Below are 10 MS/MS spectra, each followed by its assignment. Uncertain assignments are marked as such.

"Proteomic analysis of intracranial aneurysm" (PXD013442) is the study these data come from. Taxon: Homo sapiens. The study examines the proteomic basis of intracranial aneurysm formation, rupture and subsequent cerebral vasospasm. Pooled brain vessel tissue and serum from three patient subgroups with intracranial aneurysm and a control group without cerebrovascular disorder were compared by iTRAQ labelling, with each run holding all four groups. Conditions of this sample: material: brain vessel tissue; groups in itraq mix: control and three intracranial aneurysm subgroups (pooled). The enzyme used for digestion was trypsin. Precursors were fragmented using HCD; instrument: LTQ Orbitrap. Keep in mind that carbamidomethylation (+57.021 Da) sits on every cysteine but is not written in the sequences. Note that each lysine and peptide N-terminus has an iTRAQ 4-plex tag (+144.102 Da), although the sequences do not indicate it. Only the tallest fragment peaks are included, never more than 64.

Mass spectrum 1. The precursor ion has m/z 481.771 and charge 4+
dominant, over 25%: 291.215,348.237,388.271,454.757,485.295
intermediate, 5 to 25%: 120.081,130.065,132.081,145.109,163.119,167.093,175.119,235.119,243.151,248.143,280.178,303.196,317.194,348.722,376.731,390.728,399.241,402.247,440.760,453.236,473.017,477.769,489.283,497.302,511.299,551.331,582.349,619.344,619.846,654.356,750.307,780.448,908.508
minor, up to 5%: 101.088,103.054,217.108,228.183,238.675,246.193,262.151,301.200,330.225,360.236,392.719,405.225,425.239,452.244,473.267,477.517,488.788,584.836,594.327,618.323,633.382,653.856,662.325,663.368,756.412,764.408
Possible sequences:
- SKEFQLFSSPHGK - 99%
Calculated mass: 1923.0580 Da | Explained intensity: 61% | Taxon: Homo sapiens | Order taken from the database: S1-E3
Fragment assignments:
m/z 120.081: imm. F
m/z 145.109: intact tag
m/z 235.119: int. PH
m/z 243.151: y3^2+
m/z 291.215: y1
m/z 317.194: b3^2+
m/z 330.225: y2-18
m/z 348.237: y2
m/z 390.728: b4^2+
m/z 402.247: int. KE
m/z 452.244: y7^2+
m/z 454.757: b5^2+
m/z 477.517: prec-17^4+
m/z 477.769: prec-17^4+ 13C
m/z 485.295: y3
m/z 511.299: b6^2+
m/z 582.349: y4
m/z 584.836: b7^2+
m/z 619.344: b8-18^2+
m/z 619.846: b8-18^2+ 13C
m/z 633.382: b3
m/z 756.412: y6
m/z 780.448: b4
m/z 908.508: b5

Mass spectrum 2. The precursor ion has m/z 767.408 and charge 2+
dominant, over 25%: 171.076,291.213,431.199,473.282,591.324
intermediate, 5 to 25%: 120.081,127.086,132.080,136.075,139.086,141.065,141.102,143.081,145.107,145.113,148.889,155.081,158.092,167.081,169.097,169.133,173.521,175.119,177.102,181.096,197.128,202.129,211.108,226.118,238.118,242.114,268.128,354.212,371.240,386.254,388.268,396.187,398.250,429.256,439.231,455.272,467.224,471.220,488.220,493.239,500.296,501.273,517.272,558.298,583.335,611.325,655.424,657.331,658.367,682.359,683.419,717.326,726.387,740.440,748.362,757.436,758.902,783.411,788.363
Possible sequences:
- LQNTGVADGYPVR - 99%
Calculated mass: 1532.8069 Da | Explained intensity: 25% | Taxon: Homo sapiens | Order taken from the database: L1-Q2, T4-G5, A7-D8, G9-Y10, P11-V12
Fragment assignments:
m/z 136.075: imm. Y
m/z 158.092: y1-17
m/z 175.119: y1
m/z 354.212: y3-17
m/z 371.240: y3
m/z 386.254: b2
m/z 500.296: b3
m/z 517.272: y4-17
m/z 583.335: b4-18
m/z 591.324: y5
m/z 658.367: b5
m/z 757.436: b6
m/z 758.902: prec-17^2+

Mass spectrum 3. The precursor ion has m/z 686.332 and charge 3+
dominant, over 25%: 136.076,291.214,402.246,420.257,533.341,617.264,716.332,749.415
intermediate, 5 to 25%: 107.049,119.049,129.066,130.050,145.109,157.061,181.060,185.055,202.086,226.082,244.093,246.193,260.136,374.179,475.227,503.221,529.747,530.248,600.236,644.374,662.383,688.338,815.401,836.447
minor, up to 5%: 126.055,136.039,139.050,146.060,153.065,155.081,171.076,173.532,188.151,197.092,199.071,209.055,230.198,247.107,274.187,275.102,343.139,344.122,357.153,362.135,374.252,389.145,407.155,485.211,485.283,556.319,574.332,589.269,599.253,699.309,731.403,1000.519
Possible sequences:
- DNENVVNEYSSELEK - 99%
Calculated mass: 2055.9840 Da | Explained intensity: 82% | Taxon: Homo sapiens | Order taken from the database: N7-Y9
Fragment assignments:
m/z 136.076: imm. Y
m/z 145.109: intact tag
m/z 226.082: int. NE-18
m/z 244.093: int. NE
m/z 260.136: b1
m/z 274.187: y1-17
m/z 291.214: y1
m/z 357.153: b2-17
m/z 374.179: b2
m/z 389.145: int. NEY-18
m/z 402.246: y2-18
m/z 407.155: int. NEY
m/z 420.257: y2
m/z 475.227: a3
m/z 485.211: b3-18
m/z 503.221: b3
m/z 533.341: y3
m/z 589.269: a4
m/z 599.253: b4-18
m/z 600.236: b4-17
m/z 617.264: b4
m/z 644.374: y4-18
m/z 662.383: y4
m/z 688.338: a5
m/z 699.309: b5-17
m/z 716.332: b5
m/z 731.403: y5-18
m/z 749.415: y5
m/z 815.401: b6
m/z 836.447: y6

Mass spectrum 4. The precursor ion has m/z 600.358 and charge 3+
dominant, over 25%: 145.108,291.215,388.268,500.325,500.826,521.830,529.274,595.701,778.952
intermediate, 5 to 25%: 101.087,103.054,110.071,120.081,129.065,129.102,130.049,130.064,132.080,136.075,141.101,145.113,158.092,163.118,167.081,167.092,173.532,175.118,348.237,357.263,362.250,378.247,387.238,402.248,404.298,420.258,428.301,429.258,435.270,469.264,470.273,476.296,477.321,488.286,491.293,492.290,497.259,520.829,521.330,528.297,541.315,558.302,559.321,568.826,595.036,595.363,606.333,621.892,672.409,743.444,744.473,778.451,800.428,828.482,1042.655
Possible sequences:
- VGQEIEVRPGIVSK - 99%
Calculated mass: 1798.0556 Da | Explained intensity: 30% | Taxon: Homo sapiens | Order taken from the database: G2-Q3, I5-E6, V7-R8, P9-I11
Fragment assignments:
m/z 145.108: intact tag
m/z 291.215: y1
m/z 378.247: y2
m/z 429.258: b3
m/z 477.321: y3
m/z 500.325: y8^2+
m/z 500.826: y8^2+ 13C
m/z 528.297: b8^2+
m/z 558.302: b4
m/z 744.473: y6
m/z 778.451: y13^2+
m/z 800.428: b6

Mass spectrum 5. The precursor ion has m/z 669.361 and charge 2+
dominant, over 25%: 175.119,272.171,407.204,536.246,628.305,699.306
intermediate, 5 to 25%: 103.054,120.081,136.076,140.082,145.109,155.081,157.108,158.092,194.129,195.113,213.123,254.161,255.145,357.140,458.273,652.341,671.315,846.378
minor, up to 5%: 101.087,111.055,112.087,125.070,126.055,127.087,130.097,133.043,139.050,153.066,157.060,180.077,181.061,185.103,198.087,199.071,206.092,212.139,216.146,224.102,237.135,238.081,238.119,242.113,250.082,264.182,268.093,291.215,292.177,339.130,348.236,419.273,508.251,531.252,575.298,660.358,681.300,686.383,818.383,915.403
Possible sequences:
- ALELDSNLYR - 90%
Calculated mass: 1336.7109 Da | Explained intensity: 23% | Taxon: Homo sapiens | Order taken from the database: L2-E3, L4-D5, S6-Y9
Fragment assignments:
m/z 112.087: imm. R-17
m/z 136.076: imm. Y
m/z 145.109: intact tag
m/z 157.108: y1-18
m/z 158.092: y1-17
m/z 175.119: y1
m/z 216.146: b1
m/z 458.273: b3
m/z 652.341: y5
m/z 660.358: prec-18^2+
m/z 686.383: b5

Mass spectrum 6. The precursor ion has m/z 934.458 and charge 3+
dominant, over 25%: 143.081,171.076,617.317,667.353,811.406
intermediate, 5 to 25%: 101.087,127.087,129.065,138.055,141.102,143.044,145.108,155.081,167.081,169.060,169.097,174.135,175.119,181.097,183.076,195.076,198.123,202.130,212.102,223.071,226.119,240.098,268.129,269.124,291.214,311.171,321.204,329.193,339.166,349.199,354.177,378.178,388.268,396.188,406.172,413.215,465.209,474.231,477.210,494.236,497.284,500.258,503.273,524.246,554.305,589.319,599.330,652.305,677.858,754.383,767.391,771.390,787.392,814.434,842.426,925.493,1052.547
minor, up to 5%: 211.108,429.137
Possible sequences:
- GFSGLQGPPGPPGSPGEQGPSGASGPAGPR - 60%
Fragment assignments:
m/z 145.108: intact tag
m/z 174.135: a1
m/z 175.119: y1
m/z 202.130: b1
m/z 321.204: a2
m/z 329.193: y3
m/z 349.199: b2
m/z 497.284: y5
m/z 554.305: y6

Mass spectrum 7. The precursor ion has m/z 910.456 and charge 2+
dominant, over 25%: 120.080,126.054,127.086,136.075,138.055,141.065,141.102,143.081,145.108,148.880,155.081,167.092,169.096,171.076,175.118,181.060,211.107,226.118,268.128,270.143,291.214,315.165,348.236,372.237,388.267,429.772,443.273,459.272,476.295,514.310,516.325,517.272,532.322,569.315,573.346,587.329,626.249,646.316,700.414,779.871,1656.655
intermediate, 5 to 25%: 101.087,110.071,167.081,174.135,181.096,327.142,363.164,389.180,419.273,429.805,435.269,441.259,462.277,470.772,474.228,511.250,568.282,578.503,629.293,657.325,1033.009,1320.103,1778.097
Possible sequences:
- VQSQLQAM[+15.9949]QENVER - 90%
Calculated mass: 1818.9016 Da | Explained intensity: 17% | Taxon: Homo sapiens | Order taken from the database: V1-Q2, Q6-Q9, N11-E13
Fragment assignments:
m/z 145.108: intact tag
m/z 175.118: y1
m/z 372.237: b2
m/z 441.259: b3-18
m/z 459.272: b3
m/z 517.272: y4
m/z 569.315: b4-18
m/z 587.329: b4
m/z 629.293: y5-17
m/z 646.316: y5
m/z 700.414: b5
m/z 779.871: y13-18^2+

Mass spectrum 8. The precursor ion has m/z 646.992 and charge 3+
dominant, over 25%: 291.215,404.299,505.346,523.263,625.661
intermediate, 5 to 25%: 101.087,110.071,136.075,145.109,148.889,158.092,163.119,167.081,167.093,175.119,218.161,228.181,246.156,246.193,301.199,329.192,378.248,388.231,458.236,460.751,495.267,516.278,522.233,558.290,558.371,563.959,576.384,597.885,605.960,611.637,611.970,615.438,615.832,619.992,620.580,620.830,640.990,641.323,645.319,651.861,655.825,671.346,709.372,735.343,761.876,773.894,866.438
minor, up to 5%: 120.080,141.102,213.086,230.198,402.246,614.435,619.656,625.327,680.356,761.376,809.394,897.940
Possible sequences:
- LEEEGQSLKDEM[+15.9949]AR - 90%
Calculated mass: 1937.9608 Da | Explained intensity: 33% | Taxon: Homo sapiens | Order taken from the database: L1-E3, G5-K9
Fragment assignments:
m/z 145.109: intact tag
m/z 158.092: y1-17
m/z 175.119: y1
m/z 230.198: a1
m/z 246.156: y2
m/z 329.192: y3-64
m/z 458.236: y4-64
m/z 516.278: b3
m/z 522.233: y4
m/z 625.661: prec-64^3+
m/z 640.990: prec-18^3+
m/z 641.323: prec-17^3+
m/z 645.319: b4
m/z 651.861: b9^2+
m/z 709.372: b10^2+
m/z 773.894: b11^2+

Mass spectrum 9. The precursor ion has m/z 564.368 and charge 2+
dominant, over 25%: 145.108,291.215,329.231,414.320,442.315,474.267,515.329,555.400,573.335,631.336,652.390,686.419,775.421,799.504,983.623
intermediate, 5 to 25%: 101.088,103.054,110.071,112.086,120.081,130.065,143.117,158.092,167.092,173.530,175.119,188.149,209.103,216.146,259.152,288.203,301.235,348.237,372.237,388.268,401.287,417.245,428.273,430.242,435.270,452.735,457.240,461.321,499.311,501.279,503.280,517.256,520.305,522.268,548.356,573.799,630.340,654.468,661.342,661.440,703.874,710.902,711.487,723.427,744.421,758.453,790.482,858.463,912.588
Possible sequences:
- ALILVGLER - 99%
Calculated mass: 1126.7196 Da | Explained intensity: 50% | Taxon: Homo sapiens | Order taken from the database: L7-E8
Fragment assignments:
m/z 112.086: imm. R-17
m/z 145.108: intact tag
m/z 158.092: y1-17
m/z 175.119: y1
m/z 188.149: a1
m/z 216.146: b1
m/z 301.235: a2
m/z 329.231: b2
m/z 414.320: a3
m/z 417.245: y3
m/z 442.315: b3
m/z 457.240: y4-17
m/z 474.267: y4
m/z 555.400: b4
m/z 573.335: y5
m/z 654.468: b5
m/z 686.419: y6
m/z 711.487: b6
m/z 799.504: y7
m/z 912.588: y8

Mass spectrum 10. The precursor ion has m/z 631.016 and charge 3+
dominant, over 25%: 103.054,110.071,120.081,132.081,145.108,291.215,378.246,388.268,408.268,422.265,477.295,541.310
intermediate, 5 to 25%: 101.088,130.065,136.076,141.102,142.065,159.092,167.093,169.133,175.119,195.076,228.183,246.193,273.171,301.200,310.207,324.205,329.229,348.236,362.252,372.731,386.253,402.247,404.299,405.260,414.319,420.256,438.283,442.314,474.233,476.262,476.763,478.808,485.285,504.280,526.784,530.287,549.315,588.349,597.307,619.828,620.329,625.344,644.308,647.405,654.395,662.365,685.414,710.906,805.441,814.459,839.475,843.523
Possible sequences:
- LALWGEHTGQLYSK - 99%
Calculated mass: 1890.0243 Da | Explained intensity: 40% | Taxon: Homo sapiens | Order taken from the database: L1-A2, W4-G5, G9-Q10
Fragment assignments:
m/z 110.071: imm. H
m/z 136.076: imm. Y
m/z 145.108: intact tag
m/z 159.092: imm. W
m/z 291.215: y1
m/z 329.229: b2
m/z 378.246: y2
m/z 414.319: a3
m/z 442.314: b3
m/z 476.262: b7^2+
m/z 476.763: b7^2+ 13C
m/z 526.784: b8^2+
m/z 530.287: y8-18^2+
m/z 541.310: y3
m/z 625.344: prec-17^3+
m/z 654.395: y4
m/z 685.414: b5
m/z 814.459: b6
m/z 839.475: y6